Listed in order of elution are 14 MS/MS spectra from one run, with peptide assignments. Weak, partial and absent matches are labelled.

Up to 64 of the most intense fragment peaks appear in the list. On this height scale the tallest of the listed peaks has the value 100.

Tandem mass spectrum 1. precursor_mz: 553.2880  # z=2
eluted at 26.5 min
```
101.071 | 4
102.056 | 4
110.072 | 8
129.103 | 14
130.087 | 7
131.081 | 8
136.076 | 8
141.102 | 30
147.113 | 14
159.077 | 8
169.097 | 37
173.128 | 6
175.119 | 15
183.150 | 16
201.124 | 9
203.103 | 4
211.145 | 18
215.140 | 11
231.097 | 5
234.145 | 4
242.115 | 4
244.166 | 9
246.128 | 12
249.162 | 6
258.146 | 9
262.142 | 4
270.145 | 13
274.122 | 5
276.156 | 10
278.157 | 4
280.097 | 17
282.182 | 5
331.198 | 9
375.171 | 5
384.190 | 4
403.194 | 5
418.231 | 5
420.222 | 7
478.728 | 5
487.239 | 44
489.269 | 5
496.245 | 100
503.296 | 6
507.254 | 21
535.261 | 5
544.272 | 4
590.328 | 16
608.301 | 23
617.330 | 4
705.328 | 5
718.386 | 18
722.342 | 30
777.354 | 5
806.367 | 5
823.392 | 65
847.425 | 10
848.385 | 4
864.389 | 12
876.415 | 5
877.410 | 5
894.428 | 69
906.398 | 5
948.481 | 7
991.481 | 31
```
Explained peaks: y1 (175.119), y4 (420.222), y5 (507.254), y6 (608.301), y7 (722.342), y8 (823.392), y9 (894.428), y10 (991.481), y10++ (496.245), b2 (211.145), b3 (282.182), y4-NH3 (403.194), y8-NH3 (806.367), y9-H2O (876.415), y9-NH3 (877.410), y10-H2O++ (487.239), a2 (183.150), p-NH3++ (544.272), int SA-CO (131.081), int PA-CO (141.102), int SA (159.077), int PA (169.097), int PAT (270.145), int PATN (384.190)
Rank 1: IPATNTSSSAR via the M+1 peak (99%)
Mods: none

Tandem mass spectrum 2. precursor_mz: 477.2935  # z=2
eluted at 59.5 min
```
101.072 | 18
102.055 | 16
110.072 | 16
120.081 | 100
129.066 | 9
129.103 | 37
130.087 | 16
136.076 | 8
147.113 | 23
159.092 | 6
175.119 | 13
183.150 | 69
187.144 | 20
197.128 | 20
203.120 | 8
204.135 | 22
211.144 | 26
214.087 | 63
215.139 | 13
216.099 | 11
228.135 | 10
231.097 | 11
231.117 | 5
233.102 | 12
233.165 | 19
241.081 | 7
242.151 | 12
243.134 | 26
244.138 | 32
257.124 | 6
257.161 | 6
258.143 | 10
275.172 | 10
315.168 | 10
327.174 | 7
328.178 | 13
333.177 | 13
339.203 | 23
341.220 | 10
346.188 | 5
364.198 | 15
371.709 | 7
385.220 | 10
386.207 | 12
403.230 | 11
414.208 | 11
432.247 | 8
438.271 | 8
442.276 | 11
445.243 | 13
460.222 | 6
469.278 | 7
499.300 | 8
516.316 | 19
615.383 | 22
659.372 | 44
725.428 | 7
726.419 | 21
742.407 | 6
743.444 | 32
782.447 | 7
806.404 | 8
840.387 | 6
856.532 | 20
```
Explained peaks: y1 (147.113), y2 (275.172), y3 (403.230), y4 (516.316), y5 (615.383), y6 (743.444), y7 (856.532), b2 (211.144), b3 (339.203), b4 (438.271), y1-H2O (129.103), y1-NH3 (130.087), y2-H2O (257.161), y2-NH3 (258.143), y3-H2O (385.220), y3-NH3 (386.207), y6-NH3 (726.419), a2 (183.150), int LQV (341.220), int QVIQ (469.278), imm Q (101.072)
Rank 1: PLQVIQQK (99%)
Mods: none
From protein: HEPACAM family member 2 (HEPACAM2, A0A8V0X8T3)
Residues: 374-381

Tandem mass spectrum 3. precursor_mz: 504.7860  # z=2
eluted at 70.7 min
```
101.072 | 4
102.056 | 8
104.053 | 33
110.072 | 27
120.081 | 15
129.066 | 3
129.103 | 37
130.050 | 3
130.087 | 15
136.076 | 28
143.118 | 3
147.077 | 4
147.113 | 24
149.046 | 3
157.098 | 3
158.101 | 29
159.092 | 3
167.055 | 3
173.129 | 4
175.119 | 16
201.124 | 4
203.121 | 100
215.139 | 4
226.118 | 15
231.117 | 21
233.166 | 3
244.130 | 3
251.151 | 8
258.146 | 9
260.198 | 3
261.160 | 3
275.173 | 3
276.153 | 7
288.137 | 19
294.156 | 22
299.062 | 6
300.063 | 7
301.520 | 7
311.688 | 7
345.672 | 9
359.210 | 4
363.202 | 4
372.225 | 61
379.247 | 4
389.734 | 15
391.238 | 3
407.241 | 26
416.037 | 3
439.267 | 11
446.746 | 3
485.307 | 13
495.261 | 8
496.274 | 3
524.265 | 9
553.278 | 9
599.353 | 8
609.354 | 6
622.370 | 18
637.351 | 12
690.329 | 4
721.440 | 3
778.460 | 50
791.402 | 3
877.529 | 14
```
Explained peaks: y1 (147.113), y2 (275.173), y3 (372.225), y4 (485.307), y5 (622.370), y5++ (311.688), y6 (721.440), y7 (778.460), y7++ (389.734), y8 (877.529), y8++ (439.267), b2 (231.117), b3 (288.137), b5 (524.265), b6 (637.351), y1-H2O (129.103), y1-NH3 (130.087), y2-NH3 (258.146), a2 (203.121), a6 (609.354), p-NH3++ (496.274), int VG (157.098), int PQ (226.118), int HL (251.151), int GVH (294.156), int GVHL (407.241), imm Q (101.072), imm M (104.053), imm H (110.072)
Rank 1: MVGVHLPQK (99%)
Mods: none

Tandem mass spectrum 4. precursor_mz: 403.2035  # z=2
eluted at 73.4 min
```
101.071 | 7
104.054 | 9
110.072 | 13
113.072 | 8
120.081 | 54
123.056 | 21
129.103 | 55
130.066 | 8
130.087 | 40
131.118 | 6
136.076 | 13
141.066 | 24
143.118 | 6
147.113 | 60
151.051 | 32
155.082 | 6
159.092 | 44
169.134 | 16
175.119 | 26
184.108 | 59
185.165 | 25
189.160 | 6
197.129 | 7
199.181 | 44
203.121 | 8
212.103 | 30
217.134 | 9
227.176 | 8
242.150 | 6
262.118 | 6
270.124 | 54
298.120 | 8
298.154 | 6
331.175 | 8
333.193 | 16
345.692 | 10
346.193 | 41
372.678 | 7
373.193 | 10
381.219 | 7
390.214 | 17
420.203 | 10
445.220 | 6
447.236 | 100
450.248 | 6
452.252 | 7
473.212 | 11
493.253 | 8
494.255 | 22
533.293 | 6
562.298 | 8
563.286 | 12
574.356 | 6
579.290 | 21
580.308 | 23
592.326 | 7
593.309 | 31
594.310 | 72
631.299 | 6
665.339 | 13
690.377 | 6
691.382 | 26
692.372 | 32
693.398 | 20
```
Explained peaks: y1 (147.113), y2 (333.193), y3 (390.214), y4 (447.236), y5 (594.310), y6 (665.339), b2 (141.066), b3 (212.103), b6 (473.212), y1-H2O (129.103), y1-NH3 (130.087), b2-H2O (123.056), a2 (113.072), a3 (184.108), a6 (445.220), int T[-18.0106]A (155.082), int FGG (262.118), imm F (120.081), imm W (159.092)
Rank 1: GT[-18.0106]AFGGWK (90%)
Mods: dehydration on T2

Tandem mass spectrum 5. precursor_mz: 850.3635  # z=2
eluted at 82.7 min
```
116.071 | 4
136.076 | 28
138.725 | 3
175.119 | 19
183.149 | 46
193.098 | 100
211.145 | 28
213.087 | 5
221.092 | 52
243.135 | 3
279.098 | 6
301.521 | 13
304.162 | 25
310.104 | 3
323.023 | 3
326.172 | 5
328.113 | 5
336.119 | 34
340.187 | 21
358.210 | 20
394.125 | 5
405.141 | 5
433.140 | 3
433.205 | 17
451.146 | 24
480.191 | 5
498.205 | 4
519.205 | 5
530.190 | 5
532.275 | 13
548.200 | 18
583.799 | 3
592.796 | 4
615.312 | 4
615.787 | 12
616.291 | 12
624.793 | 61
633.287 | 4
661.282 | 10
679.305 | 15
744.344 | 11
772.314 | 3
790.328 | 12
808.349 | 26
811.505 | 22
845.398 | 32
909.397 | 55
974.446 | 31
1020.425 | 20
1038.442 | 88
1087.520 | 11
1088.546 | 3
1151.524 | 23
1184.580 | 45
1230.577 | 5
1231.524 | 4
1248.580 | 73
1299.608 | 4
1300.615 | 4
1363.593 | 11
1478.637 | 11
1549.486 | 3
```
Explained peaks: y1 (175.119), y2 (304.162), y3 (433.205), y4 (532.275), y5 (679.305), y6 (808.349), y7 (909.397), y8 (1038.442), y9 (1151.524), y10 (1248.580), y10++ (624.793), y11 (1363.593), y12 (1478.637), b2 (221.092), b3 (336.119), b4 (451.146), b5 (548.200), b6 (661.282), b7 (790.328), b9 (1020.425), y5-CH4SO (615.312), y7-CH4SO (845.398), y8-CH4SO (974.446), y9-CH4SO (1087.520), y10-CH4SO (1184.580), y10-H2O (1230.577), y10-CH4SO++ (592.796), y10-H2O++ (615.787), y11-CH4SO (1299.608), b4-H2O (433.140), b5-H2O (530.190), b7-H2O (772.314), a2 (193.098), a6 (633.287), int PI-CO (183.149), int PI (211.145), int DP (213.087), int IE (243.135), int YD (279.098), int DPI (326.172), int DDP (328.113), int PIE (340.187), int YDD (394.125), imm Y (136.076), y10-H2O++ isotope (616.291), y11-CH4SO isotope (1300.615)
Rank 1: GYDDPIETEM[+15.9949]VEER via the M+1 peak (99%)
Mods: oxidation on M10

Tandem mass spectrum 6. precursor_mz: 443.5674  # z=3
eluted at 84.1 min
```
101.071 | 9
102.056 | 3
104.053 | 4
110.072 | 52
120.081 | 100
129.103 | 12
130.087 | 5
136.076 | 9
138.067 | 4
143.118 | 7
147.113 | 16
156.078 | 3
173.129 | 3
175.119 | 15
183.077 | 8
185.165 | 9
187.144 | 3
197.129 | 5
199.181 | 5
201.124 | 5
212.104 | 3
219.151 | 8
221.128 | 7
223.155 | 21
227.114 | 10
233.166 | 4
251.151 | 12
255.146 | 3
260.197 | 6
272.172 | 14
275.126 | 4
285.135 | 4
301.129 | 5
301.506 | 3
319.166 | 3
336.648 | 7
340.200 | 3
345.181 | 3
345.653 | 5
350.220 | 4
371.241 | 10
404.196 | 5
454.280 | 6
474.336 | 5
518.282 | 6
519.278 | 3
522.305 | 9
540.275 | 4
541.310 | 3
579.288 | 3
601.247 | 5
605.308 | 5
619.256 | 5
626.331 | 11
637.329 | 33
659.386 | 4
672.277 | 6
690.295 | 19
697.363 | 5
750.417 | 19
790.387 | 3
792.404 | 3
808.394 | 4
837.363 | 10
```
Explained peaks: y1 (175.119), y2 (272.172), y3 (371.241), y4 (518.282), y5 (605.308), b3 (350.220), b5 (626.331), y2-NH3 (255.146), y4-CH4SO (454.280), y5-CH4SO (541.310), b7-H2O (792.404), a2 (185.165), imm E (102.056), imm M (104.053), imm H (110.072), imm F (120.081)
Rank 1: LVHFEPSM[+15.9949]VPR via the M+1 peak (90%)
Mods: oxidation on M8
From protein: Mitochondrial amidoxime reducing component 1 (MTARC1, F1NXH1)
Residues: 178-188

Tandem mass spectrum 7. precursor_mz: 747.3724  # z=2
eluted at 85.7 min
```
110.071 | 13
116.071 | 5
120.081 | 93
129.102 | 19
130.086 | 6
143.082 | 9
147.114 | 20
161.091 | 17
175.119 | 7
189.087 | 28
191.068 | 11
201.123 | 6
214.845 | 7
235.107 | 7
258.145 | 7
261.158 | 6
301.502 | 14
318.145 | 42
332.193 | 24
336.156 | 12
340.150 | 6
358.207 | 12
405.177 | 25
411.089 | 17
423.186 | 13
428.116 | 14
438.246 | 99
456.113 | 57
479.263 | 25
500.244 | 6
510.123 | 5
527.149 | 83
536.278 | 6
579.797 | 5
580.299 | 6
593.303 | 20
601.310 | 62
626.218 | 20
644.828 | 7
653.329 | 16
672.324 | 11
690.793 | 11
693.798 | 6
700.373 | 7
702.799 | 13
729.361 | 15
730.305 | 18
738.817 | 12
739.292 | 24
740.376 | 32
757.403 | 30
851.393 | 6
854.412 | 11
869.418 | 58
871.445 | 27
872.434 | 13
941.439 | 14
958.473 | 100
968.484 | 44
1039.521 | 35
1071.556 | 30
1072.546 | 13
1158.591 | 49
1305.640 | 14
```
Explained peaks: y1 (147.114), y3 (438.246), y4 (601.310), y5 (700.373), y6 (757.403), y7 (871.445), y8 (958.473), y9 (1071.556), y10 (1158.591), y10++ (579.797), y11 (1305.640), y11++ (653.329), b2 (189.087), b3 (336.156), b4 (423.186), b5 (536.278), y1-H2O (129.102), y1-NH3 (130.086), y6-NH3 (740.376), y7-NH3 (854.412), y8-NH3 (941.439), y11-NH3++ (644.828), b3-H2O (318.145), b4-H2O (405.177), a2 (161.091), int SL (201.123), int FS (235.107), imm H (110.071), imm F (120.081), y10++ isotope (580.299)
Rank 1: STFSLSNGVYPH[+57.0215]K (75%) / anything else (25%)

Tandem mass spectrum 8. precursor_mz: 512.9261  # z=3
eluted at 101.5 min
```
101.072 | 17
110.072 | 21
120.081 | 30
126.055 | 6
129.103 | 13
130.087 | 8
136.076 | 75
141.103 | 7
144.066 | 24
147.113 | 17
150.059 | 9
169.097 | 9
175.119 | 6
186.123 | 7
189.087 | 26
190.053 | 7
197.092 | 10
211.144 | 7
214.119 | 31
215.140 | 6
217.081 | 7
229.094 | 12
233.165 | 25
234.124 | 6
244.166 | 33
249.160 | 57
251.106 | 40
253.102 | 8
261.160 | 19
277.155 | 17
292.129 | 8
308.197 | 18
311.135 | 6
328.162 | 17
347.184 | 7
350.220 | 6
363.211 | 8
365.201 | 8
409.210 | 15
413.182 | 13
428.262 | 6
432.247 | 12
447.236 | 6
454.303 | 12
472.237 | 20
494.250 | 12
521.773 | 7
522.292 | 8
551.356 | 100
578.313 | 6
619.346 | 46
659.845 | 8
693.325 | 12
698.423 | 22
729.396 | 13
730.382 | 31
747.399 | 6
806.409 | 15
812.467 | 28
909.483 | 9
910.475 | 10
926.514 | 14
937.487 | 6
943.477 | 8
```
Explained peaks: y1 (147.113), y4 (432.247), y6 (693.325), y7 (806.409), y8++ (472.237), y9++ (521.773), y10++ (578.313), y11++ (659.845), b2 (217.081), y1-H2O (129.103), y1-NH3 (130.087), a2 (189.087), int LVH (350.220), imm H (110.072), imm Y (136.076)
Rank 1: DTYLVHLTC[+57.0215]PSTK via the M+2 peak (99%)
Mods: carbamidomethylation on C9

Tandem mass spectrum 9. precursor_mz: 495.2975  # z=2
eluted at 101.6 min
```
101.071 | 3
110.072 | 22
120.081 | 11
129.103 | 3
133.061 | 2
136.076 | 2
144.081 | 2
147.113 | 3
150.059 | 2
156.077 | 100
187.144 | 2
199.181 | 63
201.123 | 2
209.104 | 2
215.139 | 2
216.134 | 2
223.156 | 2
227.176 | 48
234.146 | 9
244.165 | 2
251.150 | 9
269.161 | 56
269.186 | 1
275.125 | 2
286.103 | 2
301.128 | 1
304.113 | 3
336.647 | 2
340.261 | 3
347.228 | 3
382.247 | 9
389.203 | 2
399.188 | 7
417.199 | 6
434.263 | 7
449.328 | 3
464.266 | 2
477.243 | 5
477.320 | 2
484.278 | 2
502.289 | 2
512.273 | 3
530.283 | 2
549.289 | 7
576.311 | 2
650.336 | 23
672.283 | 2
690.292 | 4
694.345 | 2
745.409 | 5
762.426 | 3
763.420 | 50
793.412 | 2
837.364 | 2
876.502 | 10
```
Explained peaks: y1 (147.113), y2 (234.146), y3 (347.228), y4 (434.263), y5 (549.289), y6 (650.336), y7 (763.420), y8 (876.502), b2 (227.176), b3 (340.261), y1-H2O (129.103), y2-H2O (216.134), y7-H2O (745.409), a2 (199.181), int LT-CO (187.144), int SI (201.123), int LT (215.139), int TDS-H2O (286.103), int TDS (304.113), int LTDS (417.199)
Rank 1: LLLTDSISK (99%)
Mods: none

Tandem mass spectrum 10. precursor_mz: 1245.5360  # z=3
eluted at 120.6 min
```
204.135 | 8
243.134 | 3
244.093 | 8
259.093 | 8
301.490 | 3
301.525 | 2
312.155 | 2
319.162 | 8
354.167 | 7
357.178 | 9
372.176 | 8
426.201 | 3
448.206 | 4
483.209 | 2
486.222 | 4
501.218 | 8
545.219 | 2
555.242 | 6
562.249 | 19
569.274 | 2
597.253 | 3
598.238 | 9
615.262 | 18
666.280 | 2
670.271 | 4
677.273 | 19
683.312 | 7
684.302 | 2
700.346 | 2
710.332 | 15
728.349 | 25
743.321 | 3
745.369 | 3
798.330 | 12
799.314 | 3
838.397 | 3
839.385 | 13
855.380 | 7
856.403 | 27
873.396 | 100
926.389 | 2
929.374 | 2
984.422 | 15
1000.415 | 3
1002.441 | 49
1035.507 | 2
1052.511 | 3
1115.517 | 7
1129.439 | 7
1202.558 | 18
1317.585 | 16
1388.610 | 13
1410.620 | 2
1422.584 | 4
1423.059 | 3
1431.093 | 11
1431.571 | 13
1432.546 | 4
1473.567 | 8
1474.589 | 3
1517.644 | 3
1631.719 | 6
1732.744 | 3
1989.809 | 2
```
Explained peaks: y2 (204.135), y3 (319.162), y4 (448.206), y5 (562.249), y6 (677.273), y8 (873.396), y9 (1002.441), y10 (1115.517), y11 (1202.558), y12 (1317.585), y13 (1388.610), y14 (1517.644), y15 (1631.719), y16 (1732.744), b2 (259.093), b3 (372.176), b4 (501.218), b5 (615.262), b6 (728.349), b7 (856.403), b9 (1052.511), b12 (1410.620), y5-NH3 (545.219), y8-H2O (855.380), y9-H2O (984.422), b3-H2O (354.167), b4-H2O (483.209), b5-H2O (597.253), b5-NH3 (598.238), b6-H2O (710.332), b7-H2O (838.397), b7-NH3 (839.385), b9-NH3 (1035.507), int EI (243.134), int EN (244.093), int PVD (312.155), int IEN (357.178), int PVDN (426.201), int EIEN (486.222), int PVDNE (555.242), int PVDNEN[+0.9840] (670.271)
Rank 1: EEIENIQPVDNEQDM[+15.9949]AETNEADSIEPVDNEN[+0.9840]GK via the M+2 peak (90%)
Mods: oxidation on M15 and deamidation on N31
From protein: Pinin (PNN, E1C2F2)
Residues: 393-425

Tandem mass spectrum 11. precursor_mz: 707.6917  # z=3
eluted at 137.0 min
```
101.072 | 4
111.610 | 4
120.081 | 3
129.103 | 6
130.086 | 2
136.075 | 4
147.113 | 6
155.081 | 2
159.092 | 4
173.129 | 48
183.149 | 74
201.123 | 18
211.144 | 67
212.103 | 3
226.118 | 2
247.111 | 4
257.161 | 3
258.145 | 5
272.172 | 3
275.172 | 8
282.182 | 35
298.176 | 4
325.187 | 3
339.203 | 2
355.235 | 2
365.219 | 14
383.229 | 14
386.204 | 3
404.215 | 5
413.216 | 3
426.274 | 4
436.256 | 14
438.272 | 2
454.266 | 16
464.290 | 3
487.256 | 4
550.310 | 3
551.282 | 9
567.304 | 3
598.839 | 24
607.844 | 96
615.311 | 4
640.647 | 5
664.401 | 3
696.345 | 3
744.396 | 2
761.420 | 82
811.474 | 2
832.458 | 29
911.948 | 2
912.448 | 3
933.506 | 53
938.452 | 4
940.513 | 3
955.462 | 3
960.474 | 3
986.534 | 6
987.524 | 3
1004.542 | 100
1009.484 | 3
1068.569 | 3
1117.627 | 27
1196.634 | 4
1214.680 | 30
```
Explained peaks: y2 (272.172), y5 (567.304), y6 (696.345), y8 (938.452), y9 (1009.484), y17++ (911.948), y18++ (960.474), y18+++ (640.647), b2 (201.123), b3 (298.176), a2 (173.129), imm Q (101.072), imm W (159.092), y17++ isotope (912.448)
Rank 1: LSPGGLLADTWANQEGTHPR via the M+1 peak (65%) / anything else (35%)

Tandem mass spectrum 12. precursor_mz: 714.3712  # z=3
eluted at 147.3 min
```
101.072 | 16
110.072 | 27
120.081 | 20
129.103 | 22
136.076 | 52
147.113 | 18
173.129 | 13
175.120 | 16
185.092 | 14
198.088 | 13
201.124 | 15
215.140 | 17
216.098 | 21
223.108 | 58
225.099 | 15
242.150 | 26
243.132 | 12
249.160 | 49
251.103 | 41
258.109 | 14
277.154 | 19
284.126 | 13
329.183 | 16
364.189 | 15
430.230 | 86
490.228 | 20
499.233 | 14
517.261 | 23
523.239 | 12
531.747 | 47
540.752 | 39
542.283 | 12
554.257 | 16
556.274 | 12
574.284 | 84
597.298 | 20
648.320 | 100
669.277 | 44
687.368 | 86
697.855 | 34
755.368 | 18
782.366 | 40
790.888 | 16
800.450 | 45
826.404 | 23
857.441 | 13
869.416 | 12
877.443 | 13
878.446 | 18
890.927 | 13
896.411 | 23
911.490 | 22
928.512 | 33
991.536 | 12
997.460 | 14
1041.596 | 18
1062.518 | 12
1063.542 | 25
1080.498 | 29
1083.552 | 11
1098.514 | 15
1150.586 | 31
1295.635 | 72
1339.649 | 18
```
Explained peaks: y1 (147.113), y4 (430.230), y5 (517.261), y6 (574.284), y7 (687.368), y8 (800.450), y9 (928.512), y10 (1041.596), b2 (225.099), b5 (554.257), b7 (782.366), b8 (896.411), b9 (997.460), b9++ (499.233), b10 (1098.514), b12 (1339.649), y1-H2O (129.103), y6-H2O (556.274), y9-NH3 (911.490), b9-H2O++ (490.228), b10-H2O (1080.498), b10-H2O++ (540.752), b11-H2O++ (597.298), int SP (185.092), int NT-H2O (198.088), int TL (215.140), int NT (216.098), int LQ (242.150), int PGE (284.126), int INT (329.183), imm Q (101.072), imm H (110.072)
Rank 1: HSTEVDINTTLQILGSPGEK via the M+2 peak (50%) / HSTEVDINTTLQLLGSPGEK via the M+2 peak (50%)

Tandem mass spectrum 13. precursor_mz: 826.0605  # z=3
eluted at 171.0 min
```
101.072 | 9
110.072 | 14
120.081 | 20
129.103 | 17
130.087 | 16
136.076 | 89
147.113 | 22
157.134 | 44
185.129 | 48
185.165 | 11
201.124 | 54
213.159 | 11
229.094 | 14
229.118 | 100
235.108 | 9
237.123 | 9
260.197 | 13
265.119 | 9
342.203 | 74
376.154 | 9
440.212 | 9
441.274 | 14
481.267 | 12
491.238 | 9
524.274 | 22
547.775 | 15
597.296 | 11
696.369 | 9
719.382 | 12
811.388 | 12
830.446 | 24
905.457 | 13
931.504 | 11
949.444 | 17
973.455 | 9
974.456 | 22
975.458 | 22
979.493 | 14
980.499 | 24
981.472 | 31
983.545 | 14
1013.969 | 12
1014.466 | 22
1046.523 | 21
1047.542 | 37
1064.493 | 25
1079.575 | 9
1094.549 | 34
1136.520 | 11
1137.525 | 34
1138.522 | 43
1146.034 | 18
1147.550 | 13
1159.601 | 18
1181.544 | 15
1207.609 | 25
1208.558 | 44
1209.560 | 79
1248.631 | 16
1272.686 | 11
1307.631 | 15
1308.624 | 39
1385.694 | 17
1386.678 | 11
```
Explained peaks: y1 (147.113), y2 (260.197), y6 (719.382), y7 (905.457), y10 (1248.631), y11 (1385.694), y15++ (949.444), y16++ (1013.969), y17++ (1064.493), y18++ (1146.034), y19++ (1181.544), b2 (185.129), y1-H2O (129.103), y1-NH3 (130.087), a2 (157.134), imm Q (101.072), imm H (110.072), imm Y (136.076), y16++ isotope (1014.466)
Rank 1: IAYTEADYYHTELWMEQALK via the M+1 peak (99%)
Mods: none
From protein: Prolyl 4-hydroxylase subunit alpha-1 (P4HA1, A0A8V0ZHL9)
Residues: 177-196

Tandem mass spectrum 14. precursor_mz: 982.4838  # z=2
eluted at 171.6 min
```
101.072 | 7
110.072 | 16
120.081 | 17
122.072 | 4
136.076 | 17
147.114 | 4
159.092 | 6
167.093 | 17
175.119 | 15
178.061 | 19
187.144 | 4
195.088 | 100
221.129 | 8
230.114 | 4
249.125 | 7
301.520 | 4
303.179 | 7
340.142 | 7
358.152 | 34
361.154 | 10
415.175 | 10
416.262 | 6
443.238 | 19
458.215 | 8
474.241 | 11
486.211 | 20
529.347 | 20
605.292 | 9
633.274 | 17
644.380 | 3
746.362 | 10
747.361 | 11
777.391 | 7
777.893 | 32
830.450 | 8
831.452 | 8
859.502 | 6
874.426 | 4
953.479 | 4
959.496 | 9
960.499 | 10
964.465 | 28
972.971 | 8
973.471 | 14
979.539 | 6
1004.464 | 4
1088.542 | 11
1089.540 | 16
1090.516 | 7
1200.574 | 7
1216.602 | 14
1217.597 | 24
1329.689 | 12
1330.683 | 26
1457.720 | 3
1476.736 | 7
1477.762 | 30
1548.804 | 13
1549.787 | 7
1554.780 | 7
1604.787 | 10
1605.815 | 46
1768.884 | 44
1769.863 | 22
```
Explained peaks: y1 (175.119), y2 (303.179), y3 (416.262), y4 (529.347), y5 (644.380), y6 (830.450), y7 (959.496), y8 (1088.542), y9 (1216.602), y10 (1329.689), y11 (1476.736), y13 (1604.787), b2 (195.088), b3 (358.152), b4 (415.175), b5 (486.211), b6 (633.274), b7 (746.362), b8 (874.426), b3-H2O (340.142), a2 (167.093), a5 (458.215), p-NH3++ (972.971), imm Q (101.072), imm H (110.072), imm F (120.081), imm Y (136.076), imm W (159.092), b7 isotope (747.361), y6 isotope (831.452), y7 isotope (960.499), p-NH3++ isotope (973.471), y8 isotope (1089.540), y9 isotope (1217.597), y10 isotope (1330.683)
Rank 1: GHYGAFLQEEWDLLQR via the M+2 peak (99%)
Mods: none

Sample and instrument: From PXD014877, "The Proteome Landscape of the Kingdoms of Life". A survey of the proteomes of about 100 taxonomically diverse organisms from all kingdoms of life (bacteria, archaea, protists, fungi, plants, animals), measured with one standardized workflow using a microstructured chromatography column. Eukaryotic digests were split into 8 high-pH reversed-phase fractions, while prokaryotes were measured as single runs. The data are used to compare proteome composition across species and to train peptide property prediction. The sample: organism: Gallus gallus; fraction: high-pH fraction 7. Protease: trypsin. How were the spectra acquired? On Q Exactive, using HCD.